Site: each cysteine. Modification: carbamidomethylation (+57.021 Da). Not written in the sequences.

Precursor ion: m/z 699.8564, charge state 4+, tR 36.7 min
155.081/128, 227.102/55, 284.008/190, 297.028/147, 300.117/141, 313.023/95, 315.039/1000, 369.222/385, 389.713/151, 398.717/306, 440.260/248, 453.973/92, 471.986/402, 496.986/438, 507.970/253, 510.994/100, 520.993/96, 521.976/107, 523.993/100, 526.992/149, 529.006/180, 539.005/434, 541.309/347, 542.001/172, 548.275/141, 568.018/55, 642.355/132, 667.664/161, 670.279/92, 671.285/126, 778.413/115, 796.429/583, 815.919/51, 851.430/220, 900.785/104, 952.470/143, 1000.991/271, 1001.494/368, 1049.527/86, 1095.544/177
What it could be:
- PGPGPAGRFPDQKPEVAPSDPGTTAPPR - probable
Elemental formula: C123H190N36O39; Calculated monoisotopic mass: 2795.3991 Da; Precursor error: -0.9 ppm; Share of listed intensity explained: 47%; Cleavages seen: 8 of 27; Protein match: Rabphilin-3A (RPH3A, Q9Y2J0); Observed mass: 2795.396 Da; Residues whose order the peaks leave open: P1-G2, P3-V16, P18-D20, P21-G22, P26-R28
Explained peaks: 796.429 = y(8)+, 369.222 = y(3)+, 1001.494 = b(20)++ isotope, 541.309 = y(5)+, 398.717 = y(8)++, 1000.991 = b(20)++, 440.260 = y(4)+, 851.430 = b(17)++, 1095.544 = y(11)+, 667.664 = b(20)+++, 389.713 = y(8)-H2O++, 300.117 = internal PSD, 548.275 = y(11)++, 642.355 = y(6)+, 155.081 = b(2)+, 778.413 = y(8)-H2O+, 227.102 = internal PE, 815.919 = b(16)++

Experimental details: The sample under study is from Homo sapiens. Digestion protease: trypsin. Ions fragmented via HCD.